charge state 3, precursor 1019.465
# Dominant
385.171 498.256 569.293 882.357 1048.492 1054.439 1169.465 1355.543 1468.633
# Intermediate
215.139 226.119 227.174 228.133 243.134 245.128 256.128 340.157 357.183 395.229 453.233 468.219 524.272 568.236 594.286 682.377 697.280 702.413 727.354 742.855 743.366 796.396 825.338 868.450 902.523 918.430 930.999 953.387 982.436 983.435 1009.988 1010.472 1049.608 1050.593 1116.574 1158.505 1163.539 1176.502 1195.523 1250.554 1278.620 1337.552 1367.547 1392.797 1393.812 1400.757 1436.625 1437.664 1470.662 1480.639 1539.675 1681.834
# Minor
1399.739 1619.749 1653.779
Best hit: [Carbamyl]-YSANVMVDGKPVNLGLWDTAGQEDYDR (90%)
Modified residues: carbamylation on the N-terminus; Calculated monoisotopic mass: 3055.3982 Da; Intensity explained: 28%; Measured neutral mass: 3055.373 Da; Residues the ladder does not order: Y1-G15, D24-R27
Fragment matches: y_4 (568.236), y_5 (697.280), y_6 (825.338), y_7 (882.357), y_8 (953.387), y_9 (1054.439), y_10 (1169.465), y_11 (1355.543), y_12 (1468.633), y_11-18 (1337.552), b_11-18^2 (594.286)

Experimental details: Organism of origin: Homo sapiens. Recorded for this sample: material: colon mucosal biopsy (sigmoid colon); clinical group: healthy; treatment: formalin-fixed paraffin-embedded; time: 30 min at room temperature before stabilization; method: label-free nanoLC-MS/MS, Q Exactive Plus, positive HCD. Fragmentation | HCD.